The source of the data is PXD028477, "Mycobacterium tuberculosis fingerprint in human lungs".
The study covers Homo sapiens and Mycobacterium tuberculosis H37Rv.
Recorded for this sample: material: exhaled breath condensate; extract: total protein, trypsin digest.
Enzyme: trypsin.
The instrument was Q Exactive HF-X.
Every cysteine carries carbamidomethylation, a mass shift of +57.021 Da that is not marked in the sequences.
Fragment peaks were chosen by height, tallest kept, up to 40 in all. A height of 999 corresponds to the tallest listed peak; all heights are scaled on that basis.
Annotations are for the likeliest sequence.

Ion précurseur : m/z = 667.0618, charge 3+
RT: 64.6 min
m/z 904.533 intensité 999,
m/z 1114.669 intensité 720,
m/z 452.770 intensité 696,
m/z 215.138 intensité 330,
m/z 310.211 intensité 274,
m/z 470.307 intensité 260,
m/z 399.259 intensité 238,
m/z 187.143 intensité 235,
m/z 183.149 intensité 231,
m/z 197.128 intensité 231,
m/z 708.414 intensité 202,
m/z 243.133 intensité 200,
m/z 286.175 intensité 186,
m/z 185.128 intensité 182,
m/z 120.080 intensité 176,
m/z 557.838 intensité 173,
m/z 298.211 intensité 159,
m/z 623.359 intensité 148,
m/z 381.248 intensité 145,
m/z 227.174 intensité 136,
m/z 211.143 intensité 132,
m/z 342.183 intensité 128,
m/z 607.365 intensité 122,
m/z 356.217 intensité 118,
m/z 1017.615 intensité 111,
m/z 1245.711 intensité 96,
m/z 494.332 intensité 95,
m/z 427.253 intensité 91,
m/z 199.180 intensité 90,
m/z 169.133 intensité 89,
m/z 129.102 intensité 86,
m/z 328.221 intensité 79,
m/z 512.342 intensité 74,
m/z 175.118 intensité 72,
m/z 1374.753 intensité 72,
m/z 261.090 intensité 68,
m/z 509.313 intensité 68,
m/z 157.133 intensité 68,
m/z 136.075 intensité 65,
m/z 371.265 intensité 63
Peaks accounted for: 175.118 -> y1 +R | 470.307 -> y4 +PVV | 607.365 -> y5 +H | 708.414 -> y6 +T | 904.533 -> y8 +PV | 452.770 -> y8 2+ | 1017.615 -> y9 +L | 509.313 -> y9 2+ | 1114.669 -> y10 +P | 557.838 -> y10 2+ | 1245.711 -> y11 +M | 623.359 -> y11 2+ | 1374.753 -> y12 +E | 215.138 -> b2 +IT | 328.221 -> b3 +I | 399.259 -> b4 +A | 512.342 -> b5 +L | 197.128 -> b2-H2O | 310.211 -> b3-H2O | 381.248 -> b4-H2O | 494.332 -> b5-H2O | 187.143 -> a2 | 371.265 -> a4 | 157.133 -> IA-CO internal | 183.149 -> PL-CO internal | 185.128 -> IA internal | 199.180 -> LL-CO internal | 211.143 -> PL internal | 227.174 -> LL internal | 243.133 -> LE internal | 261.090 -> EM internal | 286.175 -> TIA internal | 298.211 -> IAL internal | 342.183 -> MPL internal | 356.217 -> LLE internal | 427.253 -> ALLE internal
Plausible peptides: {"ITIALLEMPLPVTHPVVR": "99%"}
Modifications: none
Formula: C93H159N23O23S
Error: -3.2 ppm
Matched intensity: 95%
Backbone bonds with an ion: 13 of 17
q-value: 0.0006
Source protein: Alpha-2-macroglobulin (A2M, Q7SIH1)
Protein's organism: Bos taurus
Cleavage: one end was not made by the enzyme